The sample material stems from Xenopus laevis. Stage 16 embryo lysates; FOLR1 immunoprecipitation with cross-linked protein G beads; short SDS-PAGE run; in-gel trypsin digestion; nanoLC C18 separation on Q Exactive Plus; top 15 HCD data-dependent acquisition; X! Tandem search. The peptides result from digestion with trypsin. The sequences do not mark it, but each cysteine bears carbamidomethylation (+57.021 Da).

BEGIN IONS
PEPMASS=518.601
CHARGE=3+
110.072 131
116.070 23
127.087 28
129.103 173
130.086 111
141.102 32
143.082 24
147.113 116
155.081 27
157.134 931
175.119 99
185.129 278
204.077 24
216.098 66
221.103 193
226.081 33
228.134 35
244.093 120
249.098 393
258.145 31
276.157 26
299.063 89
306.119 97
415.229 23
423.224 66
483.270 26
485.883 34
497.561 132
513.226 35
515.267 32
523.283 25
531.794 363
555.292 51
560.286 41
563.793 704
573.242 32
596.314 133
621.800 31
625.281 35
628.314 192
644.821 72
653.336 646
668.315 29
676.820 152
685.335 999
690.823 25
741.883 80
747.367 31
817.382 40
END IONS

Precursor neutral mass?
The calculation (m/z − 1.00728) × 3 returns 1552.781 Da.

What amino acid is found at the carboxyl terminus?
R, that is, arginine.

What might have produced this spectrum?
1) ALNEPAERHTM[Oxidation]IR, probability 0.99

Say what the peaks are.
685.34 y11++ | 157.13 a2 | 563.79 y9++ | 653.34 y11-CH4SO++ | 531.79 y9-CH4SO++ | 185.13 b2 | 628.31 y10++ | 676.82 y11-NH3++ | 596.31 b6 | 110.07 immonium H | 244.09 NE internal | 175.12 y1 | 741.88 y12++ | 216.10 NE-CO internal | 560.29 b10++ | 228.13 LN internal | 625.28 b11-NH3++ | 226.08 NE-H2O internal | 515.27 y8++ | 483.27 y8-CH4SO++ | 415.23 y6++